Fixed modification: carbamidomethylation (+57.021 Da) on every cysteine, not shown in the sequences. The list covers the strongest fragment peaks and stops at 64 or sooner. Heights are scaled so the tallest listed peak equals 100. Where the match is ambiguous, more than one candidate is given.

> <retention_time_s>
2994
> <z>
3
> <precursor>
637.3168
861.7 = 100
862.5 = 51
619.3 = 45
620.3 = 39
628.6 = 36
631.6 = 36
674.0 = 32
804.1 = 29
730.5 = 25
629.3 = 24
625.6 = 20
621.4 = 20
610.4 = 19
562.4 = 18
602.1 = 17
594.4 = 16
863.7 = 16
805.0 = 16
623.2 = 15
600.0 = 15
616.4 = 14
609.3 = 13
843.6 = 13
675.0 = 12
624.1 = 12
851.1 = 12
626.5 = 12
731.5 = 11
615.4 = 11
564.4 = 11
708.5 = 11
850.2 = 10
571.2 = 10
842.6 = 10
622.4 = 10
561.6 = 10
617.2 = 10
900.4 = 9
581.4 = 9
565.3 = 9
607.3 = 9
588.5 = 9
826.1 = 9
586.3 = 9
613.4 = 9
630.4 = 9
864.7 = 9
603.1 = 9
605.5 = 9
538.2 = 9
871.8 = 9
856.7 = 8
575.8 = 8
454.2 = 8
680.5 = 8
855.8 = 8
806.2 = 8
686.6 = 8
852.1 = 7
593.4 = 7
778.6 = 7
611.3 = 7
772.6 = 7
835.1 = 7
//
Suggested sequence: STDFLSHPFGIAVFEDK, 99%
Theoretical neutral mass: 1908.9258 Da
Precursor error: +1.5 ppm
Bonds covered: 6 of 16
Observed mass: 1908.929 Da
Specificity: one end was not made by the enzyme
Stretches of unproven order: S1-T2, S6-I11, A12-V13, F14-K17
Annotated peaks: y4 at 538.2; y6 at 708.5; y12++ at 674.0; y13++ at 730.5; y14++ at 804.1; y15++ at 861.7; b5 at 564.4; b11++ at 602.1; b12-H2O++ at 628.6; p-H2O+++ at 631.6

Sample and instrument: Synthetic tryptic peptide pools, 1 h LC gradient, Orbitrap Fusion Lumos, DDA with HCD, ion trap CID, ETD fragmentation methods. Sample details: run type: standard; material: synthetic tryptic peptide pool. Spectra were acquired by CID fragmentation. Fragment tolerance: 0.5 m/z. No biological sample was used; the peptides were synthesised.